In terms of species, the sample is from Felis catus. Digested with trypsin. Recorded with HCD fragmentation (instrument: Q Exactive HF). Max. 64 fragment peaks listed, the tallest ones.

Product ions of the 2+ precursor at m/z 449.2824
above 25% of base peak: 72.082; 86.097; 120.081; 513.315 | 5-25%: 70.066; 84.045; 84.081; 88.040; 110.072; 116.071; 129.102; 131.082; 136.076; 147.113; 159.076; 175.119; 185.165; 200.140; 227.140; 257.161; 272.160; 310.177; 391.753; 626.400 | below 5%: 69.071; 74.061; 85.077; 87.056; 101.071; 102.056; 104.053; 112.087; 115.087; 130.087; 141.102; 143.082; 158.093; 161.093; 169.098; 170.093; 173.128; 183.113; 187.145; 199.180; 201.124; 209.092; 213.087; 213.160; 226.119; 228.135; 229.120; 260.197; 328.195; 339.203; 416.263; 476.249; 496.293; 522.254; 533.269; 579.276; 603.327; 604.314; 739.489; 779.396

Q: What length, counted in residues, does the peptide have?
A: Its length is 9 residues.

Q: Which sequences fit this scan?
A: SALLPAGLR
Est. probability: 0.95

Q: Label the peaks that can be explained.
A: 70.066: immonium P; 86.097: immonium L/I; 112.087: immonium R-NH3; 131.082: a2; 141.102: int(PA-CO); 158.093: y1-NH3; 159.076: b2; 169.098: int(PA); 175.119: y1; 226.119: int(PAG); 257.161: y5++; 272.160: b3; 328.195: y3-NH3; 339.203: int(LPAG); 416.263: y4; 496.293: y5-NH3; 513.315: y5; 626.400: y6; 739.489: y7

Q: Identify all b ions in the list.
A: b2 and b3.